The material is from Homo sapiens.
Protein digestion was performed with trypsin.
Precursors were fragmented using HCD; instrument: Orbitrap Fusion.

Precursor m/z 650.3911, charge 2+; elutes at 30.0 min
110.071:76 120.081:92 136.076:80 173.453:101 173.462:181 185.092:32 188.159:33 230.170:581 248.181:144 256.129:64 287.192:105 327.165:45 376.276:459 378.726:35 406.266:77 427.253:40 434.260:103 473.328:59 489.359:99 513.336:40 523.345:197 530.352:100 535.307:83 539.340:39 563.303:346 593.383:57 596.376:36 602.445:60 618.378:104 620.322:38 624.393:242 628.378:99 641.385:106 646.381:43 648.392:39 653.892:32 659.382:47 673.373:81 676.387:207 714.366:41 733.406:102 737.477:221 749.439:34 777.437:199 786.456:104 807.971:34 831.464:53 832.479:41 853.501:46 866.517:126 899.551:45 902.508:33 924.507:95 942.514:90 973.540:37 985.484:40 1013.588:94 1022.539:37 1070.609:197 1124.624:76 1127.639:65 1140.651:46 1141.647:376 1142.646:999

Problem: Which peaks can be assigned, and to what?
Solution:
376.276 → y1 +K(+229.16)
523.345 → y2 +F
624.393 → y3 +T
737.477 → y4 +L
866.517 → y5 +E
1013.588 → y6 +F
287.192 → b1 +(+229.16)-G
434.260 → b2 +F
563.303 → b3 +E
676.387 → b4 +L
777.437 → b5 +T
924.507 → b6 +F
406.266 → a2
535.307 → a3
648.392 → a4
749.439 → a5
641.385 → precursor-H2O^2
120.081 → imm. F
230.170 → tag ion

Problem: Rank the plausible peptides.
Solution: (+229.16)-GFELTFK(+229.16) (0.99)

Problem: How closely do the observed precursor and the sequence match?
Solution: theoretical_mz=650.3893; error=+2.8 ppm.